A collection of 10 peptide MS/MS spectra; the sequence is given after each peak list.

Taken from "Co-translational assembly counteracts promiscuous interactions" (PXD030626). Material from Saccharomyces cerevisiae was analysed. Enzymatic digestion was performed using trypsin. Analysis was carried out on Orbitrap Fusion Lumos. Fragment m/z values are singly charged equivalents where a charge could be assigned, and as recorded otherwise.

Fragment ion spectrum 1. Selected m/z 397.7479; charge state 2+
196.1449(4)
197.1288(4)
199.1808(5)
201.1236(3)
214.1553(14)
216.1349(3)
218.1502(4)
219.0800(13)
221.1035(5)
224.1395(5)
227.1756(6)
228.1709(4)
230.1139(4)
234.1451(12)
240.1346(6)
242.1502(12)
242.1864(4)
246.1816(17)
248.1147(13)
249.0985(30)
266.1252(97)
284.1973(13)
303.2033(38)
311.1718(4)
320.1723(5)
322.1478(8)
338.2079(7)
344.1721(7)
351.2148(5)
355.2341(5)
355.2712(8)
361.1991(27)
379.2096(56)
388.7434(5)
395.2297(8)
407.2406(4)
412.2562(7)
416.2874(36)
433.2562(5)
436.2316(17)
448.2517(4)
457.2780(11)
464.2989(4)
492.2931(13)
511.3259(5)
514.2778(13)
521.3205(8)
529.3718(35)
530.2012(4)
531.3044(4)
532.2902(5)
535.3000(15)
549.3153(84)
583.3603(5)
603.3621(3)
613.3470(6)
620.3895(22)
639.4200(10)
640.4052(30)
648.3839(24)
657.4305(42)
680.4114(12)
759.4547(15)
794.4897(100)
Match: HQILGVK
Estimated probability: 0.99
Ions assigned:
196.1449(4) (n/a)
197.1288(4) (n/a)
199.1808(5) (int(IL-CO))
201.1236(3) (n/a)
214.1553(14) (int(QI-CO))
216.1349(3) (n/a)
218.1502(4) (n/a)
219.0800(13) (n/a)
221.1035(5) (n/a)
224.1395(5) (n/a)
227.1756(6) (int(IL))
228.1709(4) (y2-H2O)
230.1139(4) (n/a)
234.1451(12) (n/a)
240.1346(6) (n/a)
242.1502(12) (int(QI))
242.1864(4) (n/a)
246.1816(17) (y2)
248.1147(13) (b2-H2O)
249.0985(30) (b2-NH3)
266.1252(97) (b2)
284.1973(13) (int(ILG))
303.2033(38) (y3)
311.1718(4) (n/a)
320.1723(5) (n/a)
322.1478(8) (n/a)
338.2079(7) (n/a)
344.1721(7) (n/a)
351.2148(5) (a3)
355.2341(5) (int(QIL))
355.2712(8) (n/a)
361.1991(27) (b3-H2O)
379.2096(56) (b3)
388.7434(5) (precursor-H2O^2+)
395.2297(8) (n/a)
407.2406(4) (n/a)
412.2562(7) (int(QILG))
416.2874(36) (y4)
433.2562(5) (n/a)
436.2316(17) (n/a)
448.2517(4) (n/a)
457.2780(11) (n/a)
464.2989(4) (a4)
492.2931(13) (b4)
511.3259(5) (n/a)
514.2778(13) (n/a)
521.3205(8) (a5)
529.3718(35) (y5)
530.2012(4) (n/a)
531.3044(4) (b5-H2O)
532.2902(5) (b5-NH3)
535.3000(15) (n/a)
549.3153(84) (b5)
583.3603(5) (n/a)
603.3621(3) (n/a)
613.3470(6) (n/a)
620.3895(22) (a6)
639.4200(10) (n/a)
640.4052(30) (y6-NH3)
648.3839(24) (b6)
657.4305(42) (y6)
680.4114(12) (n/a)
759.4547(15) (n/a)
794.4897(100) (precursor)

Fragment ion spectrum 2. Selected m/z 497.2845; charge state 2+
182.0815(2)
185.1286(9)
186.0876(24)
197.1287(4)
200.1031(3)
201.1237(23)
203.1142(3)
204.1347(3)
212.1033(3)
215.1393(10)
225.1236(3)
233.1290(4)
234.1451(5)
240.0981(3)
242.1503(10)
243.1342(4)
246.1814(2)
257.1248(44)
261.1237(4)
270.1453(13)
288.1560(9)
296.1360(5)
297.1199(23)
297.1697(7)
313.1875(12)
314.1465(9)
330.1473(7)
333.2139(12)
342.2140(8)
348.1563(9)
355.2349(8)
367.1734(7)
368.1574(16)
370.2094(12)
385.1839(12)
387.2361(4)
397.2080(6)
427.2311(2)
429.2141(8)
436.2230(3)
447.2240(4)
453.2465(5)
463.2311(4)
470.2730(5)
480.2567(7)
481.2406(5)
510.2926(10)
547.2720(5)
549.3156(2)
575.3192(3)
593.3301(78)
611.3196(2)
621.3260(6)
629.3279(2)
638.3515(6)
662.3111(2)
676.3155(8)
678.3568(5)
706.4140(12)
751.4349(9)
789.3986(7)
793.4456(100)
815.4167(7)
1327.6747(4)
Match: SLSLPYSVK
Estimated probability: 0.99
Ions assigned:
182.0815(2) (n/a)
185.1286(9) (n/a)
186.0876(24) (n/a)
197.1287(4) (n/a)
200.1031(3) (n/a)
201.1237(23) (b2)
203.1142(3) (n/a)
204.1347(3) (n/a)
212.1033(3) (n/a)
215.1393(10) (n/a)
225.1236(3) (n/a)
233.1290(4) (n/a)
234.1451(5) (n/a)
240.0981(3) (n/a)
242.1503(10) (n/a)
243.1342(4) (n/a)
246.1814(2) (y2)
257.1248(44) (n/a)
261.1237(4) (n/a)
270.1453(13) (b3-H2O)
288.1560(9) (b3)
296.1360(5) (n/a)
297.1199(23) (n/a)
297.1697(7) (y5^2+)
313.1875(12) (n/a)
314.1465(9) (n/a)
330.1473(7) (int(PYS-H2O))
333.2139(12) (y3)
342.2140(8) (n/a)
348.1563(9) (int(PYS))
355.2349(8) (n/a)
367.1734(7) (n/a)
368.1574(16) (n/a)
370.2094(12) (n/a)
385.1839(12) (n/a)
387.2361(4) (n/a)
397.2080(6) (n/a)
427.2311(2) (n/a)
429.2141(8) (n/a)
436.2230(3) (n/a)
447.2240(4) (int(PYSV))
453.2465(5) (n/a)
463.2311(4) (n/a)
470.2730(5) (n/a)
480.2567(7) (n/a)
481.2406(5) (n/a)
510.2926(10) (n/a)
547.2720(5) (n/a)
549.3156(2) (n/a)
575.3192(3) (y5-H2O)
593.3301(78) (y5)
611.3196(2) (n/a)
621.3260(6) (n/a)
629.3279(2) (n/a)
638.3515(6) (n/a)
662.3111(2) (n/a)
676.3155(8) (n/a)
678.3568(5) (n/a)
706.4140(12) (y6)
751.4349(9) (n/a)
789.3986(7) (n/a)
793.4456(100) (y7)
815.4167(7) (n/a)
1327.6747(4) (n/a)

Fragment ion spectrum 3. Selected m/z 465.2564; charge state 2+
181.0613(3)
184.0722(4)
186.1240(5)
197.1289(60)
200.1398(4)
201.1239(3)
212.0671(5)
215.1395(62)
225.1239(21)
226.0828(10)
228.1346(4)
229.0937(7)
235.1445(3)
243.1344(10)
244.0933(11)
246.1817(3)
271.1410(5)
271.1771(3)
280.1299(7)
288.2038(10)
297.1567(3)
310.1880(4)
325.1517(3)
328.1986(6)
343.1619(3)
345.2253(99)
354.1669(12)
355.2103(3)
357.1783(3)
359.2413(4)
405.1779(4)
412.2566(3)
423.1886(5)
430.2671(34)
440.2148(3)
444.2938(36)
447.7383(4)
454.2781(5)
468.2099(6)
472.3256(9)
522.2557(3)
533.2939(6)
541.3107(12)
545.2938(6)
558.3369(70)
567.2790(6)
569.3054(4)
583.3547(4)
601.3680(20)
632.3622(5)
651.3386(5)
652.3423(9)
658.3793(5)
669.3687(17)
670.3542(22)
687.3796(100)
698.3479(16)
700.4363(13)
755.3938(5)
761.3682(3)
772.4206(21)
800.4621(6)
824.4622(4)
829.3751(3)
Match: ELENVGIR
Estimated probability: 0.99
Ions assigned:
181.0613(3) (n/a)
184.0722(4) (n/a)
186.1240(5) (n/a)
197.1289(60) (n/a)
200.1398(4) (n/a)
201.1239(3) (n/a)
212.0671(5) (n/a)
215.1395(62) (a2)
225.1239(21) (b2-H2O)
226.0828(10) (int(EN-H2O))
228.1346(4) (n/a)
229.0937(7) (n/a)
235.1445(3) (n/a)
243.1344(10) (b2)
244.0933(11) (int(EN))
246.1817(3) (n/a)
271.1410(5) (int(NVG))
271.1771(3) (y2-NH3)
280.1299(7) (n/a)
288.2038(10) (y2)
297.1567(3) (n/a)
310.1880(4) (n/a)
325.1517(3) (int(ENV-H2O))
328.1986(6) (y3-NH3)
343.1619(3) (int(ENV))
345.2253(99) (y3)
354.1669(12) (b3-H2O)
355.2103(3) (n/a)
357.1783(3) (int(LEN))
359.2413(4) (n/a)
405.1779(4) (n/a)
412.2566(3) (n/a)
423.1886(5) (n/a)
430.2671(34) (n/a)
440.2148(3) (n/a)
444.2938(36) (y4)
447.7383(4) (n/a)
454.2781(5) (n/a)
468.2099(6) (b4-H2O)
472.3256(9) (n/a)
522.2557(3) (n/a)
533.2939(6) (n/a)
541.3107(12) (y5-NH3)
545.2938(6) (n/a)
558.3369(70) (y5)
567.2790(6) (b5-H2O)
569.3054(4) (n/a)
583.3547(4) (n/a)
601.3680(20) (n/a)
632.3622(5) (n/a)
651.3386(5) (n/a)
652.3423(9) (n/a)
658.3793(5) (n/a)
669.3687(17) (y6-H2O)
670.3542(22) (y6-NH3)
687.3796(100) (y6)
698.3479(16) (n/a)
700.4363(13) (n/a)
755.3938(5) (b7)
761.3682(3) (n/a)
772.4206(21) (n/a)
800.4621(6) (y7)
824.4622(4) (n/a)
829.3751(3) (n/a)

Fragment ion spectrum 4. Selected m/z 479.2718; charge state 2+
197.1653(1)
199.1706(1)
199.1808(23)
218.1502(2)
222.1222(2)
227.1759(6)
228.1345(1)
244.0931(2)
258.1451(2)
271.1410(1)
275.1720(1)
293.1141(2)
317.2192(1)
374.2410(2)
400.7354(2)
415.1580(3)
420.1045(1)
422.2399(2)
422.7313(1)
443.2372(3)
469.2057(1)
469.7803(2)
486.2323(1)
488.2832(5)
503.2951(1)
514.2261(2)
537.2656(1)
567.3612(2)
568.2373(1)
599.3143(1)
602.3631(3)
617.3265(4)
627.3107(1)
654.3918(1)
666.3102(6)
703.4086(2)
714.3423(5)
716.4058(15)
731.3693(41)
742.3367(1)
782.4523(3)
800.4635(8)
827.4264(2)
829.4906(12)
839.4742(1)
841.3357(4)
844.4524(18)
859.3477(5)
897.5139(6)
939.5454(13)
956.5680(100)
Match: ILNENGVAK
Estimated probability: 0.99
Ions assigned:
197.1653(1) (n/a)
199.1706(1) (n/a)
199.1808(23) (a2)
218.1502(2) (y2)
222.1222(2) (n/a)
227.1759(6) (b2)
228.1345(1) (int(GVA))
244.0931(2) (n/a)
258.1451(2) (n/a)
271.1410(1) (int(NGV))
275.1720(1) (n/a)
293.1141(2) (n/a)
317.2192(1) (y3)
374.2410(2) (y4)
400.7354(2) (n/a)
415.1580(3) (int(NENG))
420.1045(1) (n/a)
422.2399(2) (n/a)
422.7313(1) (y8^2+)
443.2372(3) (n/a)
469.2057(1) (n/a)
469.7803(2) (n/a)
486.2323(1) (n/a)
488.2832(5) (y5)
503.2951(1) (n/a)
514.2261(2) (n/a)
537.2656(1) (n/a)
567.3612(2) (n/a)
568.2373(1) (n/a)
599.3143(1) (y6-H2O)
602.3631(3) (n/a)
617.3265(4) (y6)
627.3107(1) (n/a)
654.3918(1) (n/a)
666.3102(6) (n/a)
703.4086(2) (n/a)
714.3423(5) (y7-NH3)
716.4058(15) (n/a)
731.3693(41) (y7)
742.3367(1) (n/a)
782.4523(3) (n/a)
800.4635(8) (n/a)
827.4264(2) (y8-NH3)
829.4906(12) (n/a)
839.4742(1) (n/a)
841.3357(4) (n/a)
844.4524(18) (y8)
859.3477(5) (n/a)
897.5139(6) (n/a)
939.5454(13) (n/a)
956.5680(100) (n/a)

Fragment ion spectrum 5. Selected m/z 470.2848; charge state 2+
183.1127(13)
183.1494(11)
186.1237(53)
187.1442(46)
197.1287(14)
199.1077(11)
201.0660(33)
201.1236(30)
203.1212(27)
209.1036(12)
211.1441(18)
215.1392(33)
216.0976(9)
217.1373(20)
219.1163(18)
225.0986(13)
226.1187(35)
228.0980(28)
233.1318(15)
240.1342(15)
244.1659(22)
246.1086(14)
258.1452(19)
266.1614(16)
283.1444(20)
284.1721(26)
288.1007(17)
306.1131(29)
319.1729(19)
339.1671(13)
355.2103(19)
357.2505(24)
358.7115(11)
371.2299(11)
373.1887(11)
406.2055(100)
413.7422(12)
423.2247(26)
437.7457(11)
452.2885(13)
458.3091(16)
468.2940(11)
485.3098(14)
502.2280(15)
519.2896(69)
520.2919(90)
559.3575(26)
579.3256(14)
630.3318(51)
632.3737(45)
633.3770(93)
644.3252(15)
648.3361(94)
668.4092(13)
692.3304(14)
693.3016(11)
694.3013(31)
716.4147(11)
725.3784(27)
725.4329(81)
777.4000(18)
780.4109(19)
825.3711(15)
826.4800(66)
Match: LTGSLLAHK
Estimated probability: 0.99
Ions assigned:
183.1127(13) (n/a)
183.1494(11) (n/a)
186.1237(53) (n/a)
187.1442(46) (a2)
197.1287(14) (b2-H2O)
199.1077(11) (n/a)
201.0660(33) (n/a)
201.1236(30) (n/a)
203.1212(27) (n/a)
209.1036(12) (n/a)
211.1441(18) (n/a)
215.1392(33) (b2)
216.0976(9) (n/a)
217.1373(20) (n/a)
219.1163(18) (n/a)
225.0986(13) (n/a)
226.1187(35) (n/a)
228.0980(28) (n/a)
233.1318(15) (n/a)
240.1342(15) (n/a)
244.1659(22) (a3)
246.1086(14) (n/a)
258.1452(19) (n/a)
266.1614(16) (y2-H2O)
283.1444(20) (n/a)
284.1721(26) (y2)
288.1007(17) (n/a)
306.1131(29) (n/a)
319.1729(19) (n/a)
339.1671(13) (n/a)
355.2103(19) (y3)
357.2505(24) (n/a)
358.7115(11) (n/a)
371.2299(11) (n/a)
373.1887(11) (n/a)
406.2055(100) (n/a)
413.7422(12) (y8^2+)
423.2247(26) (n/a)
437.7457(11) (n/a)
452.2885(13) (n/a)
458.3091(16) (n/a)
468.2940(11) (y4)
485.3098(14) (n/a)
502.2280(15) (n/a)
519.2896(69) (n/a)
520.2919(90) (n/a)
559.3575(26) (n/a)
579.3256(14) (n/a)
630.3318(51) (n/a)
632.3737(45) (n/a)
633.3770(93) (n/a)
644.3252(15) (n/a)
648.3361(94) (n/a)
668.4092(13) (y6)
692.3304(14) (n/a)
693.3016(11) (n/a)
694.3013(31) (n/a)
716.4147(11) (n/a)
725.3784(27) (n/a)
725.4329(81) (y7)
777.4000(18) (n/a)
780.4109(19) (n/a)
825.3711(15) (n/a)
826.4800(66) (y8)

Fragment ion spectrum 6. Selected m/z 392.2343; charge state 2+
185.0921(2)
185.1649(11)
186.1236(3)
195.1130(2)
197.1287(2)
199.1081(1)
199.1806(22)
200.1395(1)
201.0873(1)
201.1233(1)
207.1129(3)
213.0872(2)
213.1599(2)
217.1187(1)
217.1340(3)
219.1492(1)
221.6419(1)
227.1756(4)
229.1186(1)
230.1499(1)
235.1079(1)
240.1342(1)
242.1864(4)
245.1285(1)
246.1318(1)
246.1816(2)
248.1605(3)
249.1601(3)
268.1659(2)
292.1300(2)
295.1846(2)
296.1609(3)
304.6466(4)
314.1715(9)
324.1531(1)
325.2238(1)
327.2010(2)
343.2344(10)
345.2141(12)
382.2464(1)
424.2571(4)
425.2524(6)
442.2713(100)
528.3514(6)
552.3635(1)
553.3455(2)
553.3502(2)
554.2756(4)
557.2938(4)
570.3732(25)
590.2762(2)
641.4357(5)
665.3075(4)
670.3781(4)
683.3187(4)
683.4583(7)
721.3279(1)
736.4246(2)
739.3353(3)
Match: LLDPPTK
Estimated probability: 0.99
Ions assigned:
185.0921(2) (int(DP-CO))
185.1649(11) (n/a)
186.1236(3) (n/a)
195.1130(2) (int(PP))
197.1287(2) (n/a)
199.1081(1) (int(PT))
199.1806(22) (a2)
200.1395(1) (n/a)
201.0873(1) (n/a)
201.1233(1) (int(LD-CO))
207.1129(3) (n/a)
213.0872(2) (int(DP))
213.1599(2) (n/a)
217.1187(1) (n/a)
217.1340(3) (n/a)
219.1492(1) (n/a)
221.6419(1) (n/a)
227.1756(4) (b2)
229.1186(1) (int(LD))
230.1499(1) (y2-H2O)
235.1079(1) (n/a)
240.1342(1) (n/a)
242.1864(4) (n/a)
245.1285(1) (n/a)
246.1318(1) (n/a)
246.1816(2) (n/a)
248.1605(3) (y2)
249.1601(3) (n/a)
268.1659(2) (n/a)
292.1300(2) (n/a)
295.1846(2) (n/a)
296.1609(3) (int(PPT))
304.6466(4) (n/a)
314.1715(9) (n/a)
324.1531(1) (n/a)
325.2238(1) (n/a)
327.2010(2) (y3-H2O)
343.2344(10) (n/a)
345.2141(12) (y3)
382.2464(1) (n/a)
424.2571(4) (y4-H2O)
425.2524(6) (n/a)
442.2713(100) (y4)
528.3514(6) (n/a)
552.3635(1) (n/a)
553.3455(2) (n/a)
553.3502(2) (n/a)
554.2756(4) (n/a)
557.2938(4) (y5)
570.3732(25) (n/a)
590.2762(2) (n/a)
641.4357(5) (n/a)
665.3075(4) (n/a)
670.3781(4) (y6)
683.3187(4) (n/a)
683.4583(7) (n/a)
721.3279(1) (n/a)
736.4246(2) (n/a)
739.3353(3) (n/a)

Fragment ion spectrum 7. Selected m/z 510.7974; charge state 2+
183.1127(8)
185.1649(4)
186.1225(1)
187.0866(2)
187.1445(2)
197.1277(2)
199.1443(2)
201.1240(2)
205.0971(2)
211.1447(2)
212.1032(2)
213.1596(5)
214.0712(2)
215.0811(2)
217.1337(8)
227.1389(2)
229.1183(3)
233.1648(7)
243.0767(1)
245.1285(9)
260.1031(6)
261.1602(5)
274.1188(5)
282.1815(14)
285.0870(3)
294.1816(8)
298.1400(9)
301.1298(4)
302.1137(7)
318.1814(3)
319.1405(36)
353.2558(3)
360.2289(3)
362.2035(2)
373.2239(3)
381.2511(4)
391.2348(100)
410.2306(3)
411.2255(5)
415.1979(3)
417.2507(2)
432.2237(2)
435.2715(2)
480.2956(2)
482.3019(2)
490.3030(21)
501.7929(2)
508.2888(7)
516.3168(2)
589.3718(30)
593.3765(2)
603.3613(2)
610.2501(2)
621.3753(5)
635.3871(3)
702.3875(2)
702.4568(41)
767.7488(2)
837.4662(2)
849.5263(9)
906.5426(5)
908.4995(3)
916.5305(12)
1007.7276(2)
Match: NGFIVVPFK
Estimated probability: 0.99
Ions assigned:
183.1127(8) (n/a)
185.1649(4) (int(IV-CO))
186.1225(1) (n/a)
187.0866(2) (n/a)
187.1445(2) (n/a)
197.1277(2) (int(VP))
199.1443(2) (int(VV))
201.1240(2) (n/a)
205.0971(2) (int(GF))
211.1447(2) (n/a)
212.1032(2) (n/a)
213.1596(5) (int(IV))
214.0712(2) (n/a)
215.0811(2) (n/a)
217.1337(8) (int(PF-CO))
227.1389(2) (n/a)
229.1183(3) (n/a)
233.1648(7) (int(FI-CO))
243.0767(1) (n/a)
245.1285(9) (int(PF))
260.1031(6) (n/a)
261.1602(5) (int(FI))
274.1188(5) (n/a)
282.1815(14) (n/a)
285.0870(3) (n/a)
294.1816(8) (y2)
298.1400(9) (n/a)
301.1298(4) (b3-H2O)
302.1137(7) (b3-NH3)
318.1814(3) (int(GFI))
319.1405(36) (b3)
353.2558(3) (n/a)
360.2289(3) (int(FIV))
362.2035(2) (n/a)
373.2239(3) (y3-H2O)
381.2511(4) (n/a)
391.2348(100) (y3)
410.2306(3) (n/a)
411.2255(5) (n/a)
415.1979(3) (b4-NH3)
417.2507(2) (int(GFIV))
432.2237(2) (b4)
435.2715(2) (n/a)
480.2956(2) (n/a)
482.3019(2) (n/a)
490.3030(21) (y4)
501.7929(2) (precursor-H2O^2+)
508.2888(7) (n/a)
516.3168(2) (n/a)
589.3718(30) (y5)
593.3765(2) (n/a)
603.3613(2) (n/a)
610.2501(2) (n/a)
621.3753(5) (n/a)
635.3871(3) (n/a)
702.3875(2) (n/a)
702.4568(41) (y6)
767.7488(2) (n/a)
837.4662(2) (n/a)
849.5263(9) (y7)
906.5426(5) (y8)
908.4995(3) (n/a)
916.5305(12) (n/a)
1007.7276(2) (n/a)

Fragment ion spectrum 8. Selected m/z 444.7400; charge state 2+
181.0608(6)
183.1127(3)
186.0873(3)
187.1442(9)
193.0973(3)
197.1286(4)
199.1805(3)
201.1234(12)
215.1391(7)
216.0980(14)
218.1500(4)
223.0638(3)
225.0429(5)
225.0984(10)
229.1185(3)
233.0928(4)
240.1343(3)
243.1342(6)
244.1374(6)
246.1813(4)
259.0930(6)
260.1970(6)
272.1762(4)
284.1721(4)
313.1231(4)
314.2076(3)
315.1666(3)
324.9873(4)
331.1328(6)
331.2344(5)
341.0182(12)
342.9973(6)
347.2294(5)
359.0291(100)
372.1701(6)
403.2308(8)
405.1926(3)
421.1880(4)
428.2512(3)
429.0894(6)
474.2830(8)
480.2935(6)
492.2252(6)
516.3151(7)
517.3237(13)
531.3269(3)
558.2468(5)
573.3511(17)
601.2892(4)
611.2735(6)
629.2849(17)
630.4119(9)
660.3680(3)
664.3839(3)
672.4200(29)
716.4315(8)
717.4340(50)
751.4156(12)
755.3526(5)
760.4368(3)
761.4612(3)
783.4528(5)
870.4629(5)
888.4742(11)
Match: HSFWALK
Estimated probability: 0.99
Ions assigned:
181.0608(6) (n/a)
183.1127(3) (n/a)
186.0873(3) (n/a)
187.1442(9) (n/a)
193.0973(3) (n/a)
197.1286(4) (n/a)
199.1805(3) (n/a)
201.1234(12) (n/a)
215.1391(7) (n/a)
216.0980(14) (n/a)
218.1500(4) (n/a)
223.0638(3) (n/a)
225.0429(5) (n/a)
225.0984(10) (b2)
229.1185(3) (n/a)
233.0928(4) (n/a)
240.1343(3) (n/a)
243.1342(6) (n/a)
244.1374(6) (n/a)
246.1813(4) (n/a)
259.0930(6) (n/a)
260.1970(6) (y2)
272.1762(4) (n/a)
284.1721(4) (n/a)
313.1231(4) (n/a)
314.2076(3) (y3-NH3)
315.1666(3) (n/a)
324.9873(4) (n/a)
331.1328(6) (n/a)
331.2344(5) (y3)
341.0182(12) (n/a)
342.9973(6) (n/a)
347.2294(5) (n/a)
359.0291(100) (n/a)
372.1701(6) (b3)
403.2308(8) (n/a)
405.1926(3) (n/a)
421.1880(4) (n/a)
428.2512(3) (n/a)
429.0894(6) (n/a)
474.2830(8) (n/a)
480.2935(6) (n/a)
492.2252(6) (n/a)
516.3151(7) (n/a)
517.3237(13) (n/a)
531.3269(3) (n/a)
558.2468(5) (b4)
573.3511(17) (n/a)
601.2892(4) (a5)
611.2735(6) (b5-H2O)
629.2849(17) (b5)
630.4119(9) (n/a)
660.3680(3) (n/a)
664.3839(3) (y5)
672.4200(29) (n/a)
716.4315(8) (n/a)
717.4340(50) (n/a)
751.4156(12) (y6)
755.3526(5) (n/a)
760.4368(3) (n/a)
761.4612(3) (n/a)
783.4528(5) (n/a)
870.4629(5) (n/a)
888.4742(11) (precursor)

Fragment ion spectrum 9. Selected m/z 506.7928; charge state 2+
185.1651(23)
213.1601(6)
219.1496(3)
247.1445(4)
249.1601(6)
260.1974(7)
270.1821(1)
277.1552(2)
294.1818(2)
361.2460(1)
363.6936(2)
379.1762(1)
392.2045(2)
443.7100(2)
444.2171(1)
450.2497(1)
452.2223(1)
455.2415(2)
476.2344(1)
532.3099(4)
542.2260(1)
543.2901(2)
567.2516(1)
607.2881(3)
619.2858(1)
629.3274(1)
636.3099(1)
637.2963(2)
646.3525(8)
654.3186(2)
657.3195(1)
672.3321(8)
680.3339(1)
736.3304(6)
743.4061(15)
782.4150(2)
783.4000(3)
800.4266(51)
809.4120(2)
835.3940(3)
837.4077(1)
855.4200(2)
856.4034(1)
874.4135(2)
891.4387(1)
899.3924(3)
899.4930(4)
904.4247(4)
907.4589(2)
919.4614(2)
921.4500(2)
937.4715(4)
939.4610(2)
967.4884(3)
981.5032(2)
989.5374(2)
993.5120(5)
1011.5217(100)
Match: LVGPNGNTLK
Estimated probability: 0.99
Ions assigned:
185.1651(23) (a2)
213.1601(6) (b2)
219.1496(3) (n/a)
247.1445(4) (n/a)
249.1601(6) (n/a)
260.1974(7) (y2)
270.1821(1) (b3)
277.1552(2) (n/a)
294.1818(2) (n/a)
361.2460(1) (y3)
363.6936(2) (y7-NH3^2+)
379.1762(1) (n/a)
392.2045(2) (y8-NH3^2+)
443.7100(2) (n/a)
444.2171(1) (n/a)
450.2497(1) (y9^2+)
452.2223(1) (n/a)
455.2415(2) (n/a)
476.2344(1) (n/a)
532.3099(4) (y5)
542.2260(1) (n/a)
543.2901(2) (n/a)
567.2516(1) (n/a)
607.2881(3) (n/a)
619.2858(1) (n/a)
629.3274(1) (y6-NH3)
636.3099(1) (n/a)
637.2963(2) (n/a)
646.3525(8) (y6)
654.3186(2) (n/a)
657.3195(1) (n/a)
672.3321(8) (n/a)
680.3339(1) (n/a)
736.3304(6) (n/a)
743.4061(15) (y7)
782.4150(2) (y8-H2O)
783.4000(3) (y8-NH3)
800.4266(51) (y8)
809.4120(2) (n/a)
835.3940(3) (n/a)
837.4077(1) (n/a)
855.4200(2) (n/a)
856.4034(1) (n/a)
874.4135(2) (n/a)
891.4387(1) (n/a)
899.3924(3) (n/a)
899.4930(4) (y9)
904.4247(4) (n/a)
907.4589(2) (n/a)
919.4614(2) (n/a)
921.4500(2) (n/a)
937.4715(4) (n/a)
939.4610(2) (n/a)
967.4884(3) (n/a)
981.5032(2) (n/a)
989.5374(2) (n/a)
993.5120(5) (n/a)
1011.5217(100) (n/a)

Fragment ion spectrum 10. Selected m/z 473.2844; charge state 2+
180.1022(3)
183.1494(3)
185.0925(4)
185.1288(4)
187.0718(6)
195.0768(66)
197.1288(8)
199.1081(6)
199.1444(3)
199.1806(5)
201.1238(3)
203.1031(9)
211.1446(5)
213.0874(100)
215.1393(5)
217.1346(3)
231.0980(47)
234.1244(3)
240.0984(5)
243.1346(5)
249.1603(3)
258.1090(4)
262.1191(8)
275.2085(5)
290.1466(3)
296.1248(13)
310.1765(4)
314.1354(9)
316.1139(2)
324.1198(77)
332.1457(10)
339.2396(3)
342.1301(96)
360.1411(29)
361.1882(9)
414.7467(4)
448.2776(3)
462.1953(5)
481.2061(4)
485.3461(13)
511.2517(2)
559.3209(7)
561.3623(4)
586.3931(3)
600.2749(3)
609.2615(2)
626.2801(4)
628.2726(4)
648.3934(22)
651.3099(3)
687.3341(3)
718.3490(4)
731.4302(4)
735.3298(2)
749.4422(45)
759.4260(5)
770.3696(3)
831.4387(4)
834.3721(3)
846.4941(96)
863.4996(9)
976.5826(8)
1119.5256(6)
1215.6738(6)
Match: VPTSLTSIK
Estimated probability: 0.99
Ions assigned:
180.1022(3) (n/a)
183.1494(3) (n/a)
185.0925(4) (n/a)
185.1288(4) (n/a)
187.0718(6) (n/a)
195.0768(66) (n/a)
197.1288(8) (b2)
199.1081(6) (n/a)
199.1444(3) (n/a)
199.1806(5) (n/a)
201.1238(3) (n/a)
203.1031(9) (n/a)
211.1446(5) (n/a)
213.0874(100) (n/a)
215.1393(5) (n/a)
217.1346(3) (n/a)
231.0980(47) (n/a)
234.1244(3) (n/a)
240.0984(5) (n/a)
243.1346(5) (n/a)
249.1603(3) (n/a)
258.1090(4) (n/a)
262.1191(8) (n/a)
275.2085(5) (n/a)
290.1466(3) (n/a)
296.1248(13) (n/a)
310.1765(4) (n/a)
314.1354(9) (n/a)
316.1139(2) (n/a)
324.1198(77) (n/a)
332.1457(10) (n/a)
339.2396(3) (n/a)
342.1301(96) (n/a)
360.1411(29) (n/a)
361.1882(9) (n/a)
414.7467(4) (y8-H2O^2+)
448.2776(3) (y4)
462.1953(5) (n/a)
481.2061(4) (n/a)
485.3461(13) (n/a)
511.2517(2) (n/a)
559.3209(7) (n/a)
561.3623(4) (y5)
586.3931(3) (n/a)
600.2749(3) (n/a)
609.2615(2) (n/a)
626.2801(4) (n/a)
628.2726(4) (n/a)
648.3934(22) (y6)
651.3099(3) (n/a)
687.3341(3) (n/a)
718.3490(4) (n/a)
731.4302(4) (y7-H2O)
735.3298(2) (n/a)
749.4422(45) (y7)
759.4260(5) (n/a)
770.3696(3) (n/a)
831.4387(4) (n/a)
834.3721(3) (n/a)
846.4941(96) (y8)
863.4996(9) (n/a)
976.5826(8) (n/a)
1119.5256(6) (n/a)
1215.6738(6) (n/a)